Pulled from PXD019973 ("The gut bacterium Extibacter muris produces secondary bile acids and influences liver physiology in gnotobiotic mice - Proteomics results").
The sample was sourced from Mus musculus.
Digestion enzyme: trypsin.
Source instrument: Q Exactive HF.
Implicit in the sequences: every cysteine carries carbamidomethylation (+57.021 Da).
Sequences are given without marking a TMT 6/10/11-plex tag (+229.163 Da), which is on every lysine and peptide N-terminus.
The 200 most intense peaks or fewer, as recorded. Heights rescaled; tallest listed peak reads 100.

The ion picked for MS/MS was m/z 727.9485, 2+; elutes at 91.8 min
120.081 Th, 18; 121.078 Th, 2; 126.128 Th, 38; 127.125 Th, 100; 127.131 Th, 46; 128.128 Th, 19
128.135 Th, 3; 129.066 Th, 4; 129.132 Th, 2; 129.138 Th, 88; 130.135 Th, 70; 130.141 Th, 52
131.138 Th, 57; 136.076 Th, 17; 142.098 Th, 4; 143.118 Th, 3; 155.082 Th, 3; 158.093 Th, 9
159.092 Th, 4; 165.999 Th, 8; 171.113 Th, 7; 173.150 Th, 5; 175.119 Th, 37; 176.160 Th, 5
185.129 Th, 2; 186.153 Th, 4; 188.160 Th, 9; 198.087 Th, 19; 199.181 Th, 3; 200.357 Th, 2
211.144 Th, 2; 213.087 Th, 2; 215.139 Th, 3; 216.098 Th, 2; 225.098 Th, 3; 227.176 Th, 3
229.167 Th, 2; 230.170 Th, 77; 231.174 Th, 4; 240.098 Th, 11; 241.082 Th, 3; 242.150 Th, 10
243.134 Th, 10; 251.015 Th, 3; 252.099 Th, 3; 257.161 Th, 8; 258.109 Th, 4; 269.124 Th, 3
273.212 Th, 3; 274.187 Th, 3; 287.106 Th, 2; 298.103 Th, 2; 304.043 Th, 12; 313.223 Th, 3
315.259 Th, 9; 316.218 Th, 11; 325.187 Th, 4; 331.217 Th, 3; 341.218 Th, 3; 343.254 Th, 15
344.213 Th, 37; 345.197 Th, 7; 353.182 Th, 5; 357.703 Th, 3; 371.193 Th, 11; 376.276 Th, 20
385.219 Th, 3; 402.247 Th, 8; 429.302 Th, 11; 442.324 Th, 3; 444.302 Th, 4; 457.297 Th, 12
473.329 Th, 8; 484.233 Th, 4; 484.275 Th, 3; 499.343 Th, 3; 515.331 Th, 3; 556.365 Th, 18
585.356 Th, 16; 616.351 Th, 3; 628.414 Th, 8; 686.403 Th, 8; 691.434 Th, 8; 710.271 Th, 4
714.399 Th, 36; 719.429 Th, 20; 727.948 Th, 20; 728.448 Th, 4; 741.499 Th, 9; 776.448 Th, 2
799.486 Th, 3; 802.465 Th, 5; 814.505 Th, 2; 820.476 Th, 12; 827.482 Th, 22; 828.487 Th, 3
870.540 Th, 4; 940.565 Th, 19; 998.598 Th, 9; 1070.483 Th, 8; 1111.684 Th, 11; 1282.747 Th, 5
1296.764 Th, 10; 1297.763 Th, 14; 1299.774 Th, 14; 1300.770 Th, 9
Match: NLQEILIGAVR
Match probability: 99%
Close rivals: n/a
PTMs: only the fixed ones
Calculated mass: 1453.8820 Da
Mass error: +0.3 ppm
Intensity explained: 70%
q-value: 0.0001
From protein: Epidermal growth factor receptor (Egfr, Q01279)
Explained peaks:
- reporter, 126.128
- reporter, 127.125
- reporter, 127.131
- reporter, 128.128
- reporter, 128.135
- reporter, 129.132
- reporter, 129.138
- reporter, 130.135
- reporter, 130.141
- reporter, 131.138
- y1-NH3, 158.093
- y1, 175.119
- whole tag, 230.170
- whole tag isotope, 231.174
- internal-IGA, 242.150
- y2-NH3, 257.161
- y2, 274.187
- a1, 316.218
- internal-IGAV, 341.218
- b1, 344.213
- internal-LQE-H2O, 353.182
- internal-LQE, 371.193
- y4-NH3, 385.219
- y4, 402.247
- a2, 429.302
- b2, 457.297
- internal-LQEI, 484.275
- y5, 515.331
- b3, 585.356
- y6, 628.414
- a4, 686.403
- b4, 714.399
- p-NH3++, 719.429
- p++, 727.948
- p++ isotope, 728.448
- y7, 741.499
- a5, 799.486
- b5, 827.482
- b5 isotope, 828.487
- y8, 870.540
- b6, 940.565
- y9, 998.598
- y10, 1111.684